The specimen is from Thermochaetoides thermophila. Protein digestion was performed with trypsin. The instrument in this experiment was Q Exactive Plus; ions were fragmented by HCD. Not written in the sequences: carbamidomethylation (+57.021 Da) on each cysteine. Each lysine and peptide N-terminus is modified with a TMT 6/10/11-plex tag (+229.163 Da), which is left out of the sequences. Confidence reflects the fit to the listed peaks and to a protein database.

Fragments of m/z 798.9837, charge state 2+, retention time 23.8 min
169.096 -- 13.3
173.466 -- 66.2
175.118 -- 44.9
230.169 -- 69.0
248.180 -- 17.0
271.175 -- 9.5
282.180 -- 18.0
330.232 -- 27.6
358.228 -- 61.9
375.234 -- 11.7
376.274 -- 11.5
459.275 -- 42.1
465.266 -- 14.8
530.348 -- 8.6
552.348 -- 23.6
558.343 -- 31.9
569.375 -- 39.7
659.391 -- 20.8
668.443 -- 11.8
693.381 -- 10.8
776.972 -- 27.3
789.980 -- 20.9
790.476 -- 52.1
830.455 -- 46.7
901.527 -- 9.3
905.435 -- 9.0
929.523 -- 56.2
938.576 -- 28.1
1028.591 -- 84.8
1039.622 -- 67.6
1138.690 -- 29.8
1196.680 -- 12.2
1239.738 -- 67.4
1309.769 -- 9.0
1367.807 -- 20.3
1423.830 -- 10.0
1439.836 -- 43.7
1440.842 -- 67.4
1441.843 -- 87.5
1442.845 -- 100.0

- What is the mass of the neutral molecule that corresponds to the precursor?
  1595.953 Da; that is (m/z − 1.00728) times 2.

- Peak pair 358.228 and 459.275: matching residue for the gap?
  The separation is 101.047, consistent with threonine (T) at residue mass 101.048.

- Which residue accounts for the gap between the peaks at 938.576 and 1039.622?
  The distance between the peaks is 101.046, which fits the residue mass of threonine (T), 101.048.

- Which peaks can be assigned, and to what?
  175.118: y1 +R
569.375: y5
668.443: y6 +V
938.576: y9 +GNV
1039.622: y10 +T
1138.690: y11 +V
1239.738: y12 +T
358.228: b1 +Q
459.275: b2 +T
558.343: b3 +V
659.391: b4 +T
830.455: b6 +GN
929.523: b7 +V
1028.591: b8 +V
1196.680: b10 +PA
1309.769: b11 +L
271.175: y2-NH3
552.348: y5-NH3
330.232: a1
530.348: a3
901.527: a7
789.980: p-H2O^2
790.476: p-NH3^2
169.096: int. PA
282.180: int. PAL
230.169: cleaved tag

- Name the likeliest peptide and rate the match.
  QTVTGNVVPALIR (confidence 99%)

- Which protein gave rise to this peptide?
  Fatty acid synthase subunit beta (CTHT_0037750, G0S867, Chaetomium thermophilum), residues 480 to 492.

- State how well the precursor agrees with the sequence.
  The calculated m/z is 798.9854, so the error is -2.1 ppm.